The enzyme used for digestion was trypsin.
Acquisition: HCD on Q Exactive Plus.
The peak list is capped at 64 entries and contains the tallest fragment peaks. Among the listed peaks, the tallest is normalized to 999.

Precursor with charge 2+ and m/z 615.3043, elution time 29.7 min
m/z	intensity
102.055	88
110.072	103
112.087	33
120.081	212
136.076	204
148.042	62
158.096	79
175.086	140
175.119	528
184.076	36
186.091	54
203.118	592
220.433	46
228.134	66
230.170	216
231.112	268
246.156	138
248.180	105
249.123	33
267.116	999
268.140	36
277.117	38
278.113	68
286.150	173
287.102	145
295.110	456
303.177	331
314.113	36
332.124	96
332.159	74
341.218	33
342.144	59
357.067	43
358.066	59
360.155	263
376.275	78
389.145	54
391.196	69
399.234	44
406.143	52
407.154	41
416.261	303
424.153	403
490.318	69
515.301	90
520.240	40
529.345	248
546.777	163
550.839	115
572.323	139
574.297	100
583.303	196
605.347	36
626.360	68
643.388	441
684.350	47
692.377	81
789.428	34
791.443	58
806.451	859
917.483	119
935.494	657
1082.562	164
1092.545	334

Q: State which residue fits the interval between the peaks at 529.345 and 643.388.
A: Gap: 114.043 | Match: asparagine (N) | Residue mass: 114.043

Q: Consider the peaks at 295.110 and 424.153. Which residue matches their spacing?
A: The match is glutamate (E): gap 129.043, residue mass 129.043.

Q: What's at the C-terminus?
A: The residue is arginine (R).

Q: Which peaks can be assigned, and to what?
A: y1 175.12; y2 303.18; y3 416.26; y4 529.35; y5 643.39; y6 806.45; y7 935.49; y8 1082.56; b2 295.11; b3 424.15; y2-NH3 286.15; y3-NH3 399.23; y5-NH3 626.36; y6-NH3 789.43; y7-H2O 917.48; b2-CH4SO 231.11; b3-CH4SO 360.16; b3-H2O 406.14; a2 267.12; p-CH4SO²⁺ 583.30; int. NL 228.13; int. FE-CO 249.12; int. FE 277.12; int. YN 278.11; int. NLI 341.22; int. EYN-H2O 389.15; int. YNL 391.20; int. EYN 407.15; int. EYNL 520.24; imm E 102.06; imm R-NH3 112.09; imm F 120.08; imm Y 136.08

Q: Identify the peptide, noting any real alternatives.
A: M[Oxidation]FEYNLIQR
Certainty: high, 99%

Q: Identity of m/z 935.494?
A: m/z 935.494 is identified as y7, representing the last 7 residues (EYNLIQR), charge 1+.

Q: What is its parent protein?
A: Phosphate acetyltransferase (E8L03_10970, A0ABX6NIH9), residues 377 to 385; number of other genes with the same peptide: 1.

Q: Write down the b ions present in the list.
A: b2 and b3.